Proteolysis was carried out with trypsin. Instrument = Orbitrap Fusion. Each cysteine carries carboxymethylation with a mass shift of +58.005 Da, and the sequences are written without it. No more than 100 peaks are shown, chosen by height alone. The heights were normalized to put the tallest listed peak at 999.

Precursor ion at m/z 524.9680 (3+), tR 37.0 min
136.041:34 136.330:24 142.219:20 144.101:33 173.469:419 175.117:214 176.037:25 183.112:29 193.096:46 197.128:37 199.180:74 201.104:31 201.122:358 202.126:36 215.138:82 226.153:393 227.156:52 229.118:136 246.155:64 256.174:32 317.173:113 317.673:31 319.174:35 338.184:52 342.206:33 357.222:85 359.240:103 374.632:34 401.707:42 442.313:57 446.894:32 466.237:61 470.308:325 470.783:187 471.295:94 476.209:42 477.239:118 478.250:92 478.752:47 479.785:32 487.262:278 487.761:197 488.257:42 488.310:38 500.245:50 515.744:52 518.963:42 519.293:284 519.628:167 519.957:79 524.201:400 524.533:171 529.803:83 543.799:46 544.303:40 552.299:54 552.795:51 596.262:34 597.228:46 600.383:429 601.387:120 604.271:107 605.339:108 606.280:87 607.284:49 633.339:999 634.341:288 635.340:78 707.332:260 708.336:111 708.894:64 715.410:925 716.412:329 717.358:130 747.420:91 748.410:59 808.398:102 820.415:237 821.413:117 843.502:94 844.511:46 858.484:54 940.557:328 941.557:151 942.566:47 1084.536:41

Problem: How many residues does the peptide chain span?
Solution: Residues: 13.

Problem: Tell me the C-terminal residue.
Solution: It is arginine (R).

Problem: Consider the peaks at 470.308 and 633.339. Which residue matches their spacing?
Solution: The spacing of 163.031 matches methionine (M) with dioxidation, whose residue mass is 163.030.

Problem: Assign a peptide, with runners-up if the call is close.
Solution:
#1 RVTIM[Dioxidation]PKDIQLAR	90%

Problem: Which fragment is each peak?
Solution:
mz,ion
175.117,y1
246.155,y2
359.240,y3
600.383,y5
715.410,y6
843.502,y7
940.557,y8
470.783,y8(2+)
552.299,y9(2+)
708.894,y12(2+)
256.174,b2
357.222,b3
470.308,b4
633.339,b5
317.173,b5(2+)
858.484,b7
487.262,b8(2+)
543.799,b9(2+)
478.250,b8-H2O(2+)
442.313,a4
605.339,a5
518.963,p-H2O(3+)
519.293,p-NH3(3+)
183.112,VT-H2O internal
197.128,TI-H2O internal
201.122,VT internal
215.138,TI internal
226.153,PK internal
229.118,DI internal
477.239,VTIM[Dioxidation] internal
202.126,VT internal+i
227.156,PK internal+i
317.673,b5(2+)+i
478.752,b8-H2O(2+)+i
487.761,b8(2+)+i
519.628,p-NH3(3+)+i
544.303,b9(2+)+i
601.387,y5+i
634.341,b5+i
635.340,b5+2i
716.412,y6+i
844.511,y7+i
941.557,y8+i
942.566,y8+2i

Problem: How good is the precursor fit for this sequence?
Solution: theoretical_mz=524.9679; error=+0.3 ppm.

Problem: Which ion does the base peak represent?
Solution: The ion b5 accounts for m/z 633.339: the first 5 residues (RVTIM), charge 1+.

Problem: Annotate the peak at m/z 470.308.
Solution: For m/z 470.308, the assignment is b4: the first 4 residues (RVTI), charge 1+.